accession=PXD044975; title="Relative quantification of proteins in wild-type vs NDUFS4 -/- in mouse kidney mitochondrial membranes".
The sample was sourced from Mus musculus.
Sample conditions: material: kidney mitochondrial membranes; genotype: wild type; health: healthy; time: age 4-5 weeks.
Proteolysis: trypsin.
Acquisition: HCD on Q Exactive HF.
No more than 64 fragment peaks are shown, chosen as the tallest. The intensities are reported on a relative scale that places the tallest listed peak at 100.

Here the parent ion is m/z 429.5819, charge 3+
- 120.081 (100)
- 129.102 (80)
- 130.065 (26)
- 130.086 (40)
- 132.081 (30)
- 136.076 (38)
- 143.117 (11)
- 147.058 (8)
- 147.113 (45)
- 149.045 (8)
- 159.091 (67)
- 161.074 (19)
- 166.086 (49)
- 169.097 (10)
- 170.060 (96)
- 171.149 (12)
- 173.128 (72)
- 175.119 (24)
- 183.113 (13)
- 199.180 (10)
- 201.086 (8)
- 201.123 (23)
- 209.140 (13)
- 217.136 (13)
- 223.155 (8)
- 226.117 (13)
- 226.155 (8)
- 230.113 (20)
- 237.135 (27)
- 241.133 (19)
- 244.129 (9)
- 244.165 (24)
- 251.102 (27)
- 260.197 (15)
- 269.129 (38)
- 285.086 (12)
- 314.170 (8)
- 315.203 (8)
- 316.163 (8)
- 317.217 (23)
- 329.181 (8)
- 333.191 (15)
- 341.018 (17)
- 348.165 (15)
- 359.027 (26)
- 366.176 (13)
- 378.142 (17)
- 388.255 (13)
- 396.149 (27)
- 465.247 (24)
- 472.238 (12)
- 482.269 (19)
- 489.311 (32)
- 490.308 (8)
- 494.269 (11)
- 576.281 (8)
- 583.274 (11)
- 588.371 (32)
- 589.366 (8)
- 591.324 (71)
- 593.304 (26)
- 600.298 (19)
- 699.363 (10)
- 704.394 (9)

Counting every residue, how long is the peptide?
The peptide is 12 residues long.

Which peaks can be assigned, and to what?
m/z 147.113: y1
m/z 260.197: y2
m/z 317.217: y3
m/z 388.255: y4
m/z 588.371: y6
m/z 244.129: b2
m/z 472.238: b4
m/z 600.298: b5
m/z 699.363: b6
m/z 129.102: y1-H2O
m/z 130.086: y1-NH3
m/z 226.117: b2-H2O
m/z 583.274: b5-NH3

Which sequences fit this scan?
KDIDQVVTAGLK (0.99)

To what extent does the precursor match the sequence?
Error -0.2 ppm vs. calculated m/z 429.5820.

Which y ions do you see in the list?
y1, y2, y3, y4 and y6.